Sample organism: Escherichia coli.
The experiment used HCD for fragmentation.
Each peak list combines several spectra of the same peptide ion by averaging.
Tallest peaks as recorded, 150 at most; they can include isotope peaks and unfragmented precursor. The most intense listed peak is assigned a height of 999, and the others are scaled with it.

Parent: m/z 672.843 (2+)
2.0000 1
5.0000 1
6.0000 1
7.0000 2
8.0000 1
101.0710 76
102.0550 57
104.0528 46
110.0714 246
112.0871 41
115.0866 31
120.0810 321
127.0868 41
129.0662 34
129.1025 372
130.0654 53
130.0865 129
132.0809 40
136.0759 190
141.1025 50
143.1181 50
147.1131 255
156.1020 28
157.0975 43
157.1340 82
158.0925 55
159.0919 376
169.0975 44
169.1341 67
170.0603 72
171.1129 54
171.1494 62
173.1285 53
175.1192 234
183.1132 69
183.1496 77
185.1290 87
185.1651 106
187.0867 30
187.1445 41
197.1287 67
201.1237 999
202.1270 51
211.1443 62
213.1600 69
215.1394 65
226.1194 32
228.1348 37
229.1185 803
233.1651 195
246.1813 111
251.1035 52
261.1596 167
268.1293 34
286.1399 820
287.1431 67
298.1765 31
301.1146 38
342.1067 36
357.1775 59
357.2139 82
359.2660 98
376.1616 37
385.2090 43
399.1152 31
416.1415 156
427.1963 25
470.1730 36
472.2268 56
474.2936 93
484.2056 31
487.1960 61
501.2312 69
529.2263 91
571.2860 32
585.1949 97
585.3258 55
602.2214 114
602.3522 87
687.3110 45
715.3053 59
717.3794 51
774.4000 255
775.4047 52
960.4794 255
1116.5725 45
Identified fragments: 147.1131 y1 +K, 246.1813 y2 +V, 359.2660 y3 +L, 474.2936 y4 +D, 602.3522 y5 +Q, 717.3794 y6 +D, 774.4000 y7 +G, 960.4794 y8 +W, 1116.5725 y10 +GV, 229.1185 b2 +DL, 286.1399 b3 +G, 385.2090 b4 +V, 571.2860 b5 +W, 129.1025 y1-H2O, 130.0865 y1-NH3, 585.3258 y5-NH3, 472.2268 y8-NH3^2+, 268.1293 b3-H2O, 201.1237 a2, 357.2139 a4, 143.1181 internal LG-CO, 157.0975 internal GV, 171.1129 internal LG, 185.1651 internal LV-CO, 213.1600 internal LV, 301.1146 internal GDQ, 357.1775 internal QDL, 416.1415 internal GDQD, 487.1960 internal WGDQ, 101.0710 Q immonium, 159.0919 W immonium, 202.1270 a2 13C, 287.1431 b3 13C, 775.4047 y7 13C
Rank 1: DLGVWGDQDLVK - secure
PTMs: none | Theoretical neutral mass: 1343.6721 Da | Backbone bonds with an ion: 10 of 11 | Protein match: Putative outer membrane porin protein NmpC (nmpC, P21420) | Organism: Escherichia coli | Residues the ladder does not order: D1-L2